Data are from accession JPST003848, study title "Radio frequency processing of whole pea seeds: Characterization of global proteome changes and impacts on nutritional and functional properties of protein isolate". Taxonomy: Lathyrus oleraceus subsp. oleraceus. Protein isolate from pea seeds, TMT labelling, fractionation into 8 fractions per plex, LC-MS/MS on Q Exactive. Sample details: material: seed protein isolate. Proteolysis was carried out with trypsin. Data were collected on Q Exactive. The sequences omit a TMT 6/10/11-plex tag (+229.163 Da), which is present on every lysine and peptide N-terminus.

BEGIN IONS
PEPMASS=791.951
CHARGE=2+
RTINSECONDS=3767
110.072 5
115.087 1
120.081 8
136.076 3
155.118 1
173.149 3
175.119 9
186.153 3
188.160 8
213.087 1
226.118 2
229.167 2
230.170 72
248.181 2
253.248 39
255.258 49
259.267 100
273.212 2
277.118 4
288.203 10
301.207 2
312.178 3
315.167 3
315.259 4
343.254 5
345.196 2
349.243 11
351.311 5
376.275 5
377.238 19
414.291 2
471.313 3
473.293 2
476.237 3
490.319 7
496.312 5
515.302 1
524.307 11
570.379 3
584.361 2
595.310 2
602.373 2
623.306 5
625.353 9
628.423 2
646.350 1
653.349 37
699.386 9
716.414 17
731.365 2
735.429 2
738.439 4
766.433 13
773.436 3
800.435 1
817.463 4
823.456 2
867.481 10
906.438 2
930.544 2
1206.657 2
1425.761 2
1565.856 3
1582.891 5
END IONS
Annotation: 490.319 is y2 +KN, 716.414 is y4 +PE, 817.463 is y5 +T, 930.544 is y6 +I, 1206.657 is y8 +FE, 377.238 is b1 +F, 524.307 is b2 +F, 653.349 is b3 +E, 766.433 is b4 +I, 867.481 is b5 +T, 473.293 is y2-NH3, 699.386 is y4-NH3, 800.435 is y5-NH3, 349.243 is a1, 496.312 is a2, 625.353 is a3, 738.439 is a4, 1582.891 is p, 584.361 is int PEK, 120.081 is imm(F), 230.170 is cleaved tag
Ranked matches: {"FFEITPEKN": "low, 50%", "FFELTPEKN": "low, 50%"}
Observed mass: 1581.887 Da